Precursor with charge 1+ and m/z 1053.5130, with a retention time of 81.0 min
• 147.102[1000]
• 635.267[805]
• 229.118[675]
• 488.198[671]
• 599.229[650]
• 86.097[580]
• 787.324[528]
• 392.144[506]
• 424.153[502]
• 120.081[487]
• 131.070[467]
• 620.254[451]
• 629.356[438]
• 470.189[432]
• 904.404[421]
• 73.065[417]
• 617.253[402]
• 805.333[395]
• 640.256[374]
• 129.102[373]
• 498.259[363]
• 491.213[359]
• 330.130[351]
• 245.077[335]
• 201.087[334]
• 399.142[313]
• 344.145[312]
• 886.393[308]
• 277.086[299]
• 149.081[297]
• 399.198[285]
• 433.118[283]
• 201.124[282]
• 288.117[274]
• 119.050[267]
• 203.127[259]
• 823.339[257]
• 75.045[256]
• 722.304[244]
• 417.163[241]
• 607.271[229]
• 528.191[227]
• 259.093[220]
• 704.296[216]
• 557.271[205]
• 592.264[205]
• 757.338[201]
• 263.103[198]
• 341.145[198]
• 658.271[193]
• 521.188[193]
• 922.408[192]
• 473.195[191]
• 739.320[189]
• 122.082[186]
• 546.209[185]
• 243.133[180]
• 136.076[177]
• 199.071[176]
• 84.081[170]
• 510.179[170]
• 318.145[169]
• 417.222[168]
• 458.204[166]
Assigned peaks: 201.087 = b2 +AE | 330.130 = b3 +E | 417.163 = b4 +S | 488.198 = b5 +A | 635.267 = b6 +F | 722.304 = b7 +S | 823.339 = b8 +T | 922.408 = b9 +V | 470.189 = b5-H2O | 617.253 = b6-H2O | 704.296 = b7-H2O | 805.333 = b8-H2O | 904.404 = b9-H2O | 607.271 = a6 | 288.117 = internal ESA | 86.097 = immonium L/I | 120.081 = immonium F
Candidate sequences:
1) AEESAFSTVL, confident
Chemical formula: C46H72N10O18; Precursor mass error: +3.0 ppm; Share of listed intensity explained: 31%; Measured neutral mass: 1052.506 Da

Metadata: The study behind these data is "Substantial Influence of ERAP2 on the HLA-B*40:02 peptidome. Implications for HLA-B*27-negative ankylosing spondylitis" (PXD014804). Derived from Homo sapiens. Sample details: strain: HMy2.C1R transfected with HLA-B*40:02; material: B lymphoblastoid cells; extract: HLA class I-bound peptides (W6/32 immunoaffinity, acid elution). No protease digestion was performed before the peptides were measured. Instrument used: Q Exactive. Fragmentation used: HCD.